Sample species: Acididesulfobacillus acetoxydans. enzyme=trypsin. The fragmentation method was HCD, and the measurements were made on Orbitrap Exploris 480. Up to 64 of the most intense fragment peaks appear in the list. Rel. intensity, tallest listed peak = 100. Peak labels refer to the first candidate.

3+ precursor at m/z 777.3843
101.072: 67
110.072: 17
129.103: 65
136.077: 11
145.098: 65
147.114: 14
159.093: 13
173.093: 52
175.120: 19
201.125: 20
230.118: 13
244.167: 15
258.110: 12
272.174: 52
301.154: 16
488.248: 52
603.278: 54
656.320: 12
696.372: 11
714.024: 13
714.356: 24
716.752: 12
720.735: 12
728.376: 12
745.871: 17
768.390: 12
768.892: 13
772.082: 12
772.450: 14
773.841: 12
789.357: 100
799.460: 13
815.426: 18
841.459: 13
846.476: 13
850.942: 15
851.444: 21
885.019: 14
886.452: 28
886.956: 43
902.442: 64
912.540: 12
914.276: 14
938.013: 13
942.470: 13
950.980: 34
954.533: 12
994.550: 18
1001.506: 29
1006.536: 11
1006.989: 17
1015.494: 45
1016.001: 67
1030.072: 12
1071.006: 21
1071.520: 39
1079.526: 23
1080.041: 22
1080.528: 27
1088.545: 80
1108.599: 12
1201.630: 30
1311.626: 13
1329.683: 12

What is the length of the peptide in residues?
Its length is 21 residues.

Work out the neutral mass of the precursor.
2329.131 Da [(m/z − 1.00728) × 3].

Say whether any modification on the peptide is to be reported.
The answer is no.

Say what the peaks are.
175.12  y1+
272.17  y2+
488.25  y4+
603.28  y5+
789.36  y6+
902.44  y7+
1001.51  y8+
1088.55  y9+
1201.63  y10+
815.43  y14++
850.94  y15++
886.45  y16++
950.98  y17++
1015.49  y18++
1079.53  y19++
173.09  b2+
301.15  b3+
1071.52  y9-NH3+
942.47  y17-NH3++
1006.99  y18-NH3++
1311.63  b13-H2O+
656.32  b13-H2O++
145.10  a2+
201.13  int IS
258.11  int QE
101.07  immonium Q
159.09  immonium W
851.44  y15++ iso1
886.96  y16++ iso1
1016.00  y18++ iso1

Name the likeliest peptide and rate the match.
TAQEEAAANDKISVIWDSEPR (0.99)

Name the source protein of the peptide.
Thioredoxin reductase (DEACI_2033, A0A8S0Y3M4), residues 301 to 321.

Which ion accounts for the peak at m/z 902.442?
m/z 902.442 corresponds to y7+, i.e. the last 7 residues (IWDSEPR), charge 1+.